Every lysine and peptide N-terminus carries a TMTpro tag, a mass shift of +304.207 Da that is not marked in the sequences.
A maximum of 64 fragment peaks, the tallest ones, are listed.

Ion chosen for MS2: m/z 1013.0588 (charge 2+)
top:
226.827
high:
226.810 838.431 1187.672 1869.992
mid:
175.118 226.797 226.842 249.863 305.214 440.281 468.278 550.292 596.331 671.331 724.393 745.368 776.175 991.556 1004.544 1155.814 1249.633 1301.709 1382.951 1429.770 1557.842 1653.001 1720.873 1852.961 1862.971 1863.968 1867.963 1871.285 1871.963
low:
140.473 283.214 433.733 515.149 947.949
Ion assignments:
mz,ion
175.118,y1 +R
550.292,y4 +FID
991.556,y9
1187.672,y11 +PV
1301.709,y12 +N
1429.770,y13 +Q
1557.842,y14 +Q
468.278,b1 +Y
596.331,b2 +Q
724.393,b3 +Q
838.431,b4 +N
1249.633,b9
440.281,a1
1004.544,parent-NH3++
305.214,tag ion
Putative IDs:
#1 YQQNPVTGGLIFIDR (firm, 99%)
Modified residues: only the fixed ones | Formula: C86[13C]7H146N22[15N]2O26 | Theoretical neutral mass: 2024.1016 Da | Matched intensity: 39% | Bonds covered: 8 of 14 | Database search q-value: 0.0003 | Precursor neutral mass: 2024.103 Da | Stretches of unproven order: P5-V6, T7-G9, F12-D14

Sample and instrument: The protein sample was treated with trypsin for digestion. Data acquired on Orbitrap Fusion Lumos.